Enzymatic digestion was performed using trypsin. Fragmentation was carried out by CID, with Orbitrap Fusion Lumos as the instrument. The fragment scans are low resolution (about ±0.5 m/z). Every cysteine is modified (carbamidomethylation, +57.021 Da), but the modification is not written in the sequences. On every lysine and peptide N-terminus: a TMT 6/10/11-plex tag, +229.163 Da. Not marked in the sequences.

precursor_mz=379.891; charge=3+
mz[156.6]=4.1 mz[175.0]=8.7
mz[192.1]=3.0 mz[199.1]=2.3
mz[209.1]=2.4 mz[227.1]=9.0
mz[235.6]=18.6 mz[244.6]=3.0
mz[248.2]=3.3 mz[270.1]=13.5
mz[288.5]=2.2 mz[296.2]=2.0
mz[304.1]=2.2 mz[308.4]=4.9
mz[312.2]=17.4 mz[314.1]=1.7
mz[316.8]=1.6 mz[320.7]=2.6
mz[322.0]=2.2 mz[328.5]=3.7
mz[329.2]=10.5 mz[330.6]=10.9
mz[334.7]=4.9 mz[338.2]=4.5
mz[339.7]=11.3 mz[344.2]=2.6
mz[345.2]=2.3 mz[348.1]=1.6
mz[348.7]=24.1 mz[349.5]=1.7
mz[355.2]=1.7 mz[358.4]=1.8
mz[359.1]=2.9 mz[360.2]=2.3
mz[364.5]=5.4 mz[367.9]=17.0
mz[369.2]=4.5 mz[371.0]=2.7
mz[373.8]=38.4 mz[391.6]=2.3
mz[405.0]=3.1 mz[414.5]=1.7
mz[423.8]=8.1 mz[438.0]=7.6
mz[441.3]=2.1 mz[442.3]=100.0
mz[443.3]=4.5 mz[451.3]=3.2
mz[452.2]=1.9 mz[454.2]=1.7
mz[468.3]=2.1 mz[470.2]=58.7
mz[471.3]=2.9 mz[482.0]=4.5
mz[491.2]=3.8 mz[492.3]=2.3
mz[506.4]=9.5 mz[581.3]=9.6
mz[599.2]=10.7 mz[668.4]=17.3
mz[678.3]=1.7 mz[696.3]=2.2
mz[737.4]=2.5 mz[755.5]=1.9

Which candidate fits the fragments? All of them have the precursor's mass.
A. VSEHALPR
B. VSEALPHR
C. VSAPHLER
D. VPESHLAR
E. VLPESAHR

The answer is E, VLPESAHR. Looking at matched b and y ions, we get 4 for A, 6 for B, 6 for C, 6 for D and 15 for E.

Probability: 0.99
Annotation: 175.0 y1+, 312.2 y2+, 470.2 y4+, 235.6 y4++, 599.2 y5+, 696.3 y6+, 348.7 y6++, 329.2 b1+, 442.3 b2+, 668.4 b4+, 334.7 b4++, 755.5 b5+, 581.3 y5-H2O+, 339.7 y6-H2O++, 737.4 b5-H2O+, 373.8 parent-H2O+++, 443.3 b2+ isotope, 471.3 y4+ isotope